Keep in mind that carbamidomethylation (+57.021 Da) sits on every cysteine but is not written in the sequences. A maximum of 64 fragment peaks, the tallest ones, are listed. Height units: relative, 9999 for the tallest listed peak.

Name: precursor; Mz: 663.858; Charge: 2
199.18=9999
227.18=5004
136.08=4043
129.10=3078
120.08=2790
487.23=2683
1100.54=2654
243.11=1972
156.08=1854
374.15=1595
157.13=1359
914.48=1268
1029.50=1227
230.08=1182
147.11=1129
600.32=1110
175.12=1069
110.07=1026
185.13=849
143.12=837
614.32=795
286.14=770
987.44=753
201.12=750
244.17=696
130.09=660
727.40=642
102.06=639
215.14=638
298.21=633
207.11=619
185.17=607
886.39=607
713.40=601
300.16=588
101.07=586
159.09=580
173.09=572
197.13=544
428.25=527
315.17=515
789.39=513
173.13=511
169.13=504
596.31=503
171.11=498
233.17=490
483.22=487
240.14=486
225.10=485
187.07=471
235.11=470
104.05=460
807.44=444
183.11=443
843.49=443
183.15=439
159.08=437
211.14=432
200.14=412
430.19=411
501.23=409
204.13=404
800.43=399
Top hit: ILADGGSLILMSH
Confidence: moderate
Could also be: ILADGGSLIIMSH (very low)
Measured neutral mass: 1325.701 Da
Peak identities for the leading candidate: Imm-M at 104.05 | Imm-H at 110.07 | y1 at 156.08 | internal LA-CO at 157.13 | internal AD-CO at 159.08 | internal SL-CO at 173.13 | internal SL-H2O at 183.11 | internal LA at 185.13 | internal AD at 187.07 | a2 at 199.18 | internal SL at 201.12 | y2-H2O at 225.10 | b2 at 227.18 | internal DGG at 230.08 | y2 at 243.11 | b3 at 298.21 | internal LAD at 300.16 | internal GGSL at 315.17 | y3 at 374.15 | y4 at 487.23 | b7-H2O at 596.31 | y5 at 600.32 | b7 at 614.32 | y6 at 713.40 | b8 at 727.40 | y7 at 800.43 | y9 at 914.48 | y10 at 1029.50 | y11 at 1100.54

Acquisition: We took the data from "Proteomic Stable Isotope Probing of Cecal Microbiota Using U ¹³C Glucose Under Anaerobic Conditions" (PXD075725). Sample details: organism: mouse cecal microbiota; treatment: 100% U-13C glucose labelling; medium: deoxygenated M9 medium with 0.3 g/L sodium thioglycolate; setting: anaerobic incubation. The protein sample was treated with trypsin for digestion. The instrument was Orbitrap Fusion Lumos, and the fragmentation method was HCD.